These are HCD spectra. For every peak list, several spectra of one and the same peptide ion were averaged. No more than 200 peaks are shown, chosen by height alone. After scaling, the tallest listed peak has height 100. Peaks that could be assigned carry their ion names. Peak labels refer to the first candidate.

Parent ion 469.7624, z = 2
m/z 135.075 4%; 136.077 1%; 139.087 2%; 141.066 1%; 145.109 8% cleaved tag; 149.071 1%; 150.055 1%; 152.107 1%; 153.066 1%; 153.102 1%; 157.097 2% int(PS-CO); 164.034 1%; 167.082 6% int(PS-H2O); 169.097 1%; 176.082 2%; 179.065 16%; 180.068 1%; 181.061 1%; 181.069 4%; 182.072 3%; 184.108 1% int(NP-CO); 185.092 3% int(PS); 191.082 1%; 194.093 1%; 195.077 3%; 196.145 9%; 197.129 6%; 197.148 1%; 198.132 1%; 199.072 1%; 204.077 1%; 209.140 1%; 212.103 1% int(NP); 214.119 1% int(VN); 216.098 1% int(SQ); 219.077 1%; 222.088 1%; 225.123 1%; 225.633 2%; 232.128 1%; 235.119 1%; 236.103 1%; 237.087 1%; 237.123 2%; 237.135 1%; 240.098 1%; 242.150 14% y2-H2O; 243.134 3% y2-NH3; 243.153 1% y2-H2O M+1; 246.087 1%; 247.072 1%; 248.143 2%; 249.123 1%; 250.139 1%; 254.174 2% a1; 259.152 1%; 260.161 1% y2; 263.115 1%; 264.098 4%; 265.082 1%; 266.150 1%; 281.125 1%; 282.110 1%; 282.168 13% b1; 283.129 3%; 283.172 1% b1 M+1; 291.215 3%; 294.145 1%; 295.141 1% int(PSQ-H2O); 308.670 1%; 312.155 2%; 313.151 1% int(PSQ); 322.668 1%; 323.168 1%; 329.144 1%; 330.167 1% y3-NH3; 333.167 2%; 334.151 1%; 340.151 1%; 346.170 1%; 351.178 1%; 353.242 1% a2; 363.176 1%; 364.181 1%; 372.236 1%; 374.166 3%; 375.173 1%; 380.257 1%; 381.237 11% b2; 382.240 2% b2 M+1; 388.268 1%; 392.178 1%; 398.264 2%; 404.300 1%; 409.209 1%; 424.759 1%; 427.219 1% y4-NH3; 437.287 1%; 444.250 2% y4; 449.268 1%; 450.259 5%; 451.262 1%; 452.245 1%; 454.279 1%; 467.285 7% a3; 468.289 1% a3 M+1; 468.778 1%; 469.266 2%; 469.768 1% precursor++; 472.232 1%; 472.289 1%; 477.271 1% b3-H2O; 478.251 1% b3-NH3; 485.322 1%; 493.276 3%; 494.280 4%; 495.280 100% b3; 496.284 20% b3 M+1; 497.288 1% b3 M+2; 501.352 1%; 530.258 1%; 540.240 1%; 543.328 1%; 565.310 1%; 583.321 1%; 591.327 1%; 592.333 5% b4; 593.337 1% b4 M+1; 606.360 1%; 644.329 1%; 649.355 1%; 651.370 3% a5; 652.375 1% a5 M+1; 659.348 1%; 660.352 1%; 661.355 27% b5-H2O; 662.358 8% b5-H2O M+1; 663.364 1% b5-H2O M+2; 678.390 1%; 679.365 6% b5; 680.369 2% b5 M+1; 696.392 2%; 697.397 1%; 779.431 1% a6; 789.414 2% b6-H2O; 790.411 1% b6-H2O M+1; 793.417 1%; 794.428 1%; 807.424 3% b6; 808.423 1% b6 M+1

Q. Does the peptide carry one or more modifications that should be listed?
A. Yes. The peptide carries the following: an iTRAQ 4-plex tag on the N-terminus.

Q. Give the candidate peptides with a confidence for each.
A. [+144.1021]-HVNPSQL (confidence 99%)

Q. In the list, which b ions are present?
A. b1, b2, b3, b4, b5 and b6.

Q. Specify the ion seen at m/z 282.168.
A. The signal at m/z 282.168 corresponds to b1, namely the first residue (H), charge 1+.

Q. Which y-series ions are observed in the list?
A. y2 and y4.